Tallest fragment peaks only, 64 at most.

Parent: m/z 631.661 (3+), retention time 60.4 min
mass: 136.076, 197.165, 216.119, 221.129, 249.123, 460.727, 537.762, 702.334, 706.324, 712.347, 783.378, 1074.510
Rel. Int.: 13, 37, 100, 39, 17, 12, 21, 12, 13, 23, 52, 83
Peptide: KITFLDTPGHAAFTSMR
Posterior probability: 0.90
Modifications: none
Formula: C85H133N23O24S
Share of listed intensity explained: 61%
Organism: Streptococcus mutans
Order not shown by the fragments: K1-F4, L5-T7, P8-G9, A12-R17
Peak identities: {"TF-CO internal": 221.129, "TF internal": 249.123, "y8^2+": 460.727, "y10^2+": 537.762, "y13^2+": 702.334, "y6": 712.347, "y7": 783.378, "y10": 1074.510}

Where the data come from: Material from Streptococcus mutans serotype C was analysed. Experimental condition: material: cytoplasmic membrane; medium: Terleckyj defined medium; genotype: sfp deletion. The sample was digested using trypsin. Instrument for these spectra: Q Exactive HF.